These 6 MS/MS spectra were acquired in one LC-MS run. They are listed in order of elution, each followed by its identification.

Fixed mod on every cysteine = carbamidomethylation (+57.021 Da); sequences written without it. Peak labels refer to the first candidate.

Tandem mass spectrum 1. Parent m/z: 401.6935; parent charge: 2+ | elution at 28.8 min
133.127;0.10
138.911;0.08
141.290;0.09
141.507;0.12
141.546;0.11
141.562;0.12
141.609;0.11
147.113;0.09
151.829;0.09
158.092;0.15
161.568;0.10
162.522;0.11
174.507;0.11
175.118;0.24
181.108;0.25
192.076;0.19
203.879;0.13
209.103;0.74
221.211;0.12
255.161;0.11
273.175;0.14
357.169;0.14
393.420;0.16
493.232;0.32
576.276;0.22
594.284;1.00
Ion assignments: 175.12 [y1], 493.23 [y5], 594.28 [y6], 209.10 [b2], 158.09 [y1-NH3], 576.28 [y6-H2O], 357.17 [y7-H2O 2+], 181.11 [a2]
Best candidate: AHTGSSSR (90%)
Mods: none
Neutral mass: 801.372 Da
Residues the ladder does not order: A1-H2, G4-S7

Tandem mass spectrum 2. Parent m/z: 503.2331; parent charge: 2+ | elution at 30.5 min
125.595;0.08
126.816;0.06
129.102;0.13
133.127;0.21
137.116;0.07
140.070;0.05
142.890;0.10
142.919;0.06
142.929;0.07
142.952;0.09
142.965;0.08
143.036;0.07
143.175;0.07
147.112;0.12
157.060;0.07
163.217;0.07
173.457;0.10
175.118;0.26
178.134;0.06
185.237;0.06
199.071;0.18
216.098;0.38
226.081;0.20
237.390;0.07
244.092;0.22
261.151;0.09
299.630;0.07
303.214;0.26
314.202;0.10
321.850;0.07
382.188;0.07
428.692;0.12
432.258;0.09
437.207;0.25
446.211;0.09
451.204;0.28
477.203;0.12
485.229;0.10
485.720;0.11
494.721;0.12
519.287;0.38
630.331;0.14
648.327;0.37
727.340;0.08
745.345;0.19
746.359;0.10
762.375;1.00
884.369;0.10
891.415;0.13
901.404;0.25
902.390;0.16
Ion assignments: 175.12 [y1], 303.21 [y2], 432.26 [y3], 519.29 [y4], 648.33 [y5], 762.38 [y6], 891.42 [y7], 446.21 [y7 2+], 244.09 [b2], 745.35 [y6-NH3], 437.21 [y7-H2O 2+], 226.08 [b2-H2O], 216.10 [a2], 494.72 [p-NH3 2+]
Best candidate: NENESEKR (99%)
Mods: none
Neutral mass: 1004.452 Da
Residues the ladder does not order: none

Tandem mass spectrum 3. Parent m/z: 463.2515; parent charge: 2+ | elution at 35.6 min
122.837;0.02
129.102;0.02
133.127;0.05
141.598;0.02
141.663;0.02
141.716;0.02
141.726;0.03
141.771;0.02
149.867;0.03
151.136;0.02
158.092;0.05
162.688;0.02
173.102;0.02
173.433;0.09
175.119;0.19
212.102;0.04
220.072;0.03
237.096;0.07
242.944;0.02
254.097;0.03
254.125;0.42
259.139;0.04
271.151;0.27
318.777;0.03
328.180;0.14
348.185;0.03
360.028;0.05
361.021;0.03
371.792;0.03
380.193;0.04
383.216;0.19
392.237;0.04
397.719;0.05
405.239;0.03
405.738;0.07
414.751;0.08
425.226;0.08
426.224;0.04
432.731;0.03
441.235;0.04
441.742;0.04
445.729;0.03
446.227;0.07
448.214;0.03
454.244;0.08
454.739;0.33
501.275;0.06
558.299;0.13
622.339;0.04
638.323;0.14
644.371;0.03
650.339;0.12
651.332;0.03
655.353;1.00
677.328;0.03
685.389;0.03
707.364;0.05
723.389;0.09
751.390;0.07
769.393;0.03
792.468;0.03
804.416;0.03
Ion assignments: 175.12 [y1], 501.28 [y4], 558.30 [y5], 655.35 [y6], 328.18 [y6 2+], 271.15 [b2], 425.23 [b4], 650.34 [b6], 751.39 [b7], 158.09 [y1-NH3], 259.14 [y2-NH3], 638.32 [y6-NH3], 397.72 [y7-NH3 2+], 254.13 [b2-NH3], 622.34 [a6], 723.39 [a7], 454.24 [p-H2O 2+], 454.74 [p-NH3 2+], 380.19 [PGPQ internal]
Best candidate: NRPGPQTR (99%)
Mods: none
Neutral mass: 924.488 Da
Residues the ladder does not order: N1-R2, P5-Q6

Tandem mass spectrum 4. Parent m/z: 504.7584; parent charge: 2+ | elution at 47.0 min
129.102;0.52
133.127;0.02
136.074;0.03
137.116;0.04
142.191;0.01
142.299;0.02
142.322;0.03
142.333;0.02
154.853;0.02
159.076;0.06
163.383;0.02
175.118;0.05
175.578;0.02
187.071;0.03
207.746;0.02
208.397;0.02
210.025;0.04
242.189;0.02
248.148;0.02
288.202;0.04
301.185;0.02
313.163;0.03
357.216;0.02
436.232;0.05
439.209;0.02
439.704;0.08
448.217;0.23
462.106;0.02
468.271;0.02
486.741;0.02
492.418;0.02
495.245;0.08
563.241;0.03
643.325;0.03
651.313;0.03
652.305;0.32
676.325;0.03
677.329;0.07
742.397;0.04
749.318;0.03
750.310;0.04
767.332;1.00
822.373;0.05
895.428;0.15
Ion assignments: 175.12 [y1], 436.23 [y3], 652.31 [y5], 767.33 [y6], 895.43 [y7], 448.22 [y7 2+], 242.19 [b2], 357.22 [b3], 749.32 [y6-H2O], 750.31 [y6-NH3], 439.21 [y7-H2O 2+], 439.70 [y7-NH3 2+]
Best candidate: IKDSENFR (95%)
Mods: none
Neutral mass: 1007.502 Da
Residues the ladder does not order: S4-E5, N6-F7

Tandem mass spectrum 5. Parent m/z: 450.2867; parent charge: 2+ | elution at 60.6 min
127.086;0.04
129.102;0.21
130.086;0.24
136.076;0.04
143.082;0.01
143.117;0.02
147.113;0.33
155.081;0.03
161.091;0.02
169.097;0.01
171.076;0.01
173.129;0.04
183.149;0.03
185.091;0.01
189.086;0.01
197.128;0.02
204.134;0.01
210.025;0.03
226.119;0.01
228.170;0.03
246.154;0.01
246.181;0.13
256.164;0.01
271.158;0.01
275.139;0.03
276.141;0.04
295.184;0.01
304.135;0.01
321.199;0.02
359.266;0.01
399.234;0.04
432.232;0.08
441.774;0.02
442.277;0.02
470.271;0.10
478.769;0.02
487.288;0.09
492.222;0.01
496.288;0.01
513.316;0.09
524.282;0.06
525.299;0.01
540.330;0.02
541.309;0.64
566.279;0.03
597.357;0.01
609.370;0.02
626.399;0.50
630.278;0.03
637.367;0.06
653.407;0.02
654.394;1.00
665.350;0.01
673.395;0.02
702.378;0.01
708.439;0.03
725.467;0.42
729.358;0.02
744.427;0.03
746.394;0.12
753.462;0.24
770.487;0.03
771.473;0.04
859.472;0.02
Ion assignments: 147.11 [y1], 246.18 [y2], 359.27 [y3], 399.23 [b3], 470.27 [b4], 541.31 [b5], 271.16 [b5 2+], 654.39 [b6], 753.46 [b7], 129.10 [y1-H2O], 130.09 [y1-NH3], 228.17 [y2-H2O], 524.28 [b5-NH3], 637.37 [b6-NH3], 442.28 [a4], 513.32 [a5], 626.40 [a6], 725.47 [a7], 441.77 [p-NH3 2+], 143.08 [AA internal], 256.16 [AAL internal]
Best candidate: RLEAALVK (99%)
Mods: none
Neutral mass: 898.559 Da
Residues the ladder does not order: R1-E3

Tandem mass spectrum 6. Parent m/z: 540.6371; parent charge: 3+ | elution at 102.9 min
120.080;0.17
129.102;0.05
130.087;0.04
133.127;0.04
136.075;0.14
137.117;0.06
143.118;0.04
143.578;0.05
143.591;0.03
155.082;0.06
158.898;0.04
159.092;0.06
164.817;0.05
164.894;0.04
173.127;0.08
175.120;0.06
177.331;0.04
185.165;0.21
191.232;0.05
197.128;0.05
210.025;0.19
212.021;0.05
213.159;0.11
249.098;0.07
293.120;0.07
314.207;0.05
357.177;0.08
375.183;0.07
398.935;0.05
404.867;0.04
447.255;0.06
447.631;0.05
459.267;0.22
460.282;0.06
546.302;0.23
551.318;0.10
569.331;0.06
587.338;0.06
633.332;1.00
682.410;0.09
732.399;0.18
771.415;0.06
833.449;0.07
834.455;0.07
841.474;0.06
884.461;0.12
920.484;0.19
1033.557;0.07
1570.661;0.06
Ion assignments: 175.12 [y1], 459.27 [y4], 546.30 [y5], 633.33 [y6], 732.40 [y7], 833.45 [y8], 920.48 [y9], 1033.56 [y10], 213.16 [b2], 314.21 [b3], 587.34 [b6], 143.58 [y2-NH3 2+], 569.33 [b6-H2O], 682.41 [b7-H2O], 185.17 [a2]
Best candidate: VLTTTALSTVSSGVQR (99%)
Mods: none
Neutral mass: 1618.889 Da
Residues the ladder does not order: V1-L2, T4-A6, G13-Q15

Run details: Sample from Homo sapiens. The study captures proteins bound to CGG repeat RNA inside cells to find regulators of repeat-associated non-AUG (RAN) translation in FXTAS. HEK293T cells were SILAC-labelled, with light cells expressing a PP7-tagged AUG-nLuc control RNA, medium cells a CGG100 repeat RNA and heavy cells a GGGGCC70 repeat RNA. Tagged RNAs were pulled down via FLAG-tagged PP7 coat protein under basal conditions or after thapsigargin-induced stress, in two independent experiments. Sample conditions: strain: HEK293T; material: cells; extract: FLAG pull-down of PP7-tagged RNA. Proteins were proteolysed with trypsin. Recorded with HCD fragmentation (instrument: Orbitrap Fusion).